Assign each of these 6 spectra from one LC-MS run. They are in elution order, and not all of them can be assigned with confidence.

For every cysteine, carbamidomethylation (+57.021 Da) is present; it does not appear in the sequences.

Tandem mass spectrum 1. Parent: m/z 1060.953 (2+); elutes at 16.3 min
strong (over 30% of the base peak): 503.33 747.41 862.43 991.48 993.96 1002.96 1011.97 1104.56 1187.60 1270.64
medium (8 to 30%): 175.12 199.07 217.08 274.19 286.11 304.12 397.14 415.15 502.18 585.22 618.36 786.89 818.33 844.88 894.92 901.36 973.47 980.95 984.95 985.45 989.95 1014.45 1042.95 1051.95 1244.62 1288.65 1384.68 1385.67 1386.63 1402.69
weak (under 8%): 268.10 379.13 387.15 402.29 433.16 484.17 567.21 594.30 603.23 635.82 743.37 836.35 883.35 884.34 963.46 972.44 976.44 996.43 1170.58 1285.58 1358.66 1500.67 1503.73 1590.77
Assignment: ESSESTNTT(+79.97)IEDEDTKVR
Confidence: 99%
Mods: phosphorylation on T9 | Chemical formula: C80H134N23O42P
Matched peaks: {"y1": 175.12, "b2-H2O": 199.07, "b2": 217.08, "y2": 274.19, "b3-H2O": 286.11, "b3": 304.12, "y3": 402.29, "b4-H2O": 415.15, "b4": 433.16, "b5-H2O": 502.18, "y4": 503.33, "y10-H3PO4++": 594.30, "b6-H2O": 603.23, "y5": 618.36, "y6": 747.41, "b8-H2O": 818.33, "y14++": 844.88, "y7": 862.43, "y8-H2O": 973.47, "y8": 991.48, "y17++": 996.43, "prec-H3PO4++": 1011.97, "prec-H2O++": 1051.95, "y9": 1104.56, "y10-H3PO4": 1187.60, "y10": 1285.58, "y11-H3PO4": 1288.65, "y11": 1386.63, "y12-H3PO4": 1402.69, "y12": 1500.67, "y13-H3PO4": 1503.73, "y14-H3PO4": 1590.77}

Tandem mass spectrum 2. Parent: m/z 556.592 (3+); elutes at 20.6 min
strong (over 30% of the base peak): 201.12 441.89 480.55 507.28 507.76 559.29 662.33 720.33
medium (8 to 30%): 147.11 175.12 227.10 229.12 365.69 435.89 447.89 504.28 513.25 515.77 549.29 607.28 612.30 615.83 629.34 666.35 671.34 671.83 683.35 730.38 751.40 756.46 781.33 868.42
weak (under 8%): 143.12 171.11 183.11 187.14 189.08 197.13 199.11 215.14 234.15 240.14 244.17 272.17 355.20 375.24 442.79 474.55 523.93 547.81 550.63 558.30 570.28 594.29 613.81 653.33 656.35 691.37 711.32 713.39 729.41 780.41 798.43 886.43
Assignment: DIPEKTSS(+79.97)PEESIR
Confidence: 70%
Next best: DIPEKTS(+79.97)SPEESIR 25%
Positional isomers that this scan does not fully resolve.
Matched peaks for the leading candidate: {"y1": 175.12, "a2": 201.12, "b2": 229.12, "int. PEK": 355.20, "y6++": 365.69, "y3": 375.24, "y12+++": 480.55, "y4": 504.28, "prec-H3PO4+++": 523.93, "y10-H3PO4++": 558.30, "y10++": 607.28, "b6-H2O": 666.35, "y12-H3PO4++": 671.34, "y12-H2O++": 711.32, "y12++": 720.33, "y6": 730.38, "y8-H3PO4": 886.43}

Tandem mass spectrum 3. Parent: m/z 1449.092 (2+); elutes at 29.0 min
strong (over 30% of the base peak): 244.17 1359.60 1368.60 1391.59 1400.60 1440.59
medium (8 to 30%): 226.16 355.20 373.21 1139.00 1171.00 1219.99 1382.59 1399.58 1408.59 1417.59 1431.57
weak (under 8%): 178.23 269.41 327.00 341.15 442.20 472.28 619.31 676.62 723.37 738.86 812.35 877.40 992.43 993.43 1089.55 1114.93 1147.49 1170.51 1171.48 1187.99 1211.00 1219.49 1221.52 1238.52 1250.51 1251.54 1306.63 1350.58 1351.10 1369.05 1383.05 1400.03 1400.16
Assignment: ETQTPLATHQS(+79.97)EEDEEDEEM(+15.99)VEPK
Confidence: 60%
Next best: ETQTPLAT(+79.97)HQSEEDEEDEEM(+15.99)VEPK 25%
Positional isomers that this scan does not fully resolve.
Matched peaks for the leading candidate: {"y2-H2O": 226.16, "y2": 244.17, "b3-H2O": 341.15, "y3-H2O": 355.20, "y3": 373.21, "b4-H2O": 442.20, "y4": 472.28, "y5": 619.31, "b7-H2O": 723.37, "y7": 877.40, "y8": 992.43, "y8 13C": 993.43, "b10-H2O": 1089.55, "y20-H3PO4++": 1170.51, "y20-H3PO4++ 13C": 1171.00, "y20++": 1219.49, "y10": 1250.51, "prec-NH3++": 1440.59}

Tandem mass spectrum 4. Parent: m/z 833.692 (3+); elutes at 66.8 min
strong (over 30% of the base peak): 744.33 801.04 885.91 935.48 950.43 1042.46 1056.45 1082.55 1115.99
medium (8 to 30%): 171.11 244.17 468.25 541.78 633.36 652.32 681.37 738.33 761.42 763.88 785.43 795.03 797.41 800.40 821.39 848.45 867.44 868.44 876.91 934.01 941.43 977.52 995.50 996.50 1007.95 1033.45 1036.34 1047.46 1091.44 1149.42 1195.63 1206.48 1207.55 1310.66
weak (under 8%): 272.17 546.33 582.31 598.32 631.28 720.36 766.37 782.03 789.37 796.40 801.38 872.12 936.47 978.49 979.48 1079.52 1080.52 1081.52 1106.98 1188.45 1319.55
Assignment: GLFS(+79.97)DEEDSEDLFSSQSSSKPK
Confidence: 99%
Mods: phosphorylation on S4 | Chemical formula: C102H156N25O46P
Matched peaks: {"b2": 171.11, "y2": 244.17, "y9++": 468.25, "y10++": 541.78, "y5": 546.33, "y11++": 598.32, "b6-H3PO4": 631.28, "y6": 633.36, "y13++": 720.36, "y7": 761.42, "y14++": 763.88, "prec-H3PO4+++": 801.04, "y15++": 821.39, "y8": 848.45, "y16-H2O++": 876.91, "y16++": 885.91, "y9": 935.48, "y17-H2O++": 941.43, "y17++": 950.43, "y18++": 1007.95, "y19-H3PO4++": 1042.46, "y10": 1082.55, "y19++": 1091.44, "y20-H3PO4++": 1115.99, "y11": 1195.63, "y12": 1310.66}

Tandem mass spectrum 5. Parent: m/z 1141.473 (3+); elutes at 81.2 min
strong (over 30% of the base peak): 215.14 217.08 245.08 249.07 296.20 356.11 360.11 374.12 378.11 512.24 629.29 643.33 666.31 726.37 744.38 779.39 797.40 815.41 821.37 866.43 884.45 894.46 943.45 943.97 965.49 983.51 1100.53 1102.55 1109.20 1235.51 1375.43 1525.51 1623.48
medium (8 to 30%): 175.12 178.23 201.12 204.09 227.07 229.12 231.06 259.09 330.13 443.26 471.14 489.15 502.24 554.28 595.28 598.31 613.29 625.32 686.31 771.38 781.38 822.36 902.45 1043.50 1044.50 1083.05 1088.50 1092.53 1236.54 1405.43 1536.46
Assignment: LTVEEATASVSEGGGLQGISMKDS(+79.97)DEEDEEDD
Confidence: 90%
Mods: phosphorylation on S24 | Chemical formula: C133H213N34O67PS
Matched peaks: {"int. TV": 201.12, "b2": 215.14, "int. SE": 217.08, "int. DE-H2O": 227.07, "int. VE": 229.12, "y2-H2O": 231.06, "int. DE": 245.08, "y2": 249.07, "int. EE": 259.09, "b3-H2O": 296.20, "int. EEA": 330.13, "int. DEE-H2O": 356.11, "y3-H2O": 360.11, "int. DEE": 374.12, "y3": 378.11, "b4": 443.26, "y4-H2O": 489.15, "b5-H2O": 554.28, "b6-H2O": 625.32, "b6": 643.33, "b7-H2O": 726.37, "b7": 744.38, "b8-H2O": 797.40, "b8": 815.41, "b9-H2O": 884.45, "b9": 902.45, "b10-H2O": 983.51, "y11": 1405.43, "y13-H3PO4": 1525.51, "y12": 1536.46, "y13": 1623.48}

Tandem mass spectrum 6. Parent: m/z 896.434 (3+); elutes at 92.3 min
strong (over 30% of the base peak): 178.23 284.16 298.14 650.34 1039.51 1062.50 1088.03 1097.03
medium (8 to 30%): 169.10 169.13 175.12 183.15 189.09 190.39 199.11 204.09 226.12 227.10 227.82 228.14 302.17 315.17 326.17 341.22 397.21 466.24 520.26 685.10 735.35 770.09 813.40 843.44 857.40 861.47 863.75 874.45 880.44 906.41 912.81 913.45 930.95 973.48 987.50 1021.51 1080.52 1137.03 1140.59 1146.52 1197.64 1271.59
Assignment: STLINSLFLTDLYS(+79.97)PEYPGPSHR
Confidence: 99%
Mods: phosphorylation on S14 | Chemical formula: C119H180N29O40P
Matched peaks: {"y1": 175.12, "b2": 189.09, "b3-H2O": 284.16, "b3": 302.17, "int. INS": 315.17, "int. LIN": 341.22, "y9++": 520.26, "y6": 650.34, "y7": 813.40, "y15++": 906.41, "y16-H3PO4++": 930.95, "y17-H3PO4++": 987.50, "y9-H2O": 1021.51, "y9": 1039.51, "y19-H3PO4++": 1088.03, "y19++": 1137.03, "y11-H3PO4": 1271.59}

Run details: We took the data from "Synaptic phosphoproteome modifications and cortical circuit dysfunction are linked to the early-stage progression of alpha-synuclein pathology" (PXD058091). Material from Mus musculus was analysed. Sample conditions: strain: C57; material: sensorimotor cortex homogenate; treatment: alpha-synuclein preformed fibrils; time: 3 months post-injection; extract: phosphopeptide enrichment (PolyMAC). Protease used: trypsin. MS2 spectra: HCD, acquired on Orbitrap Fusion Lumos.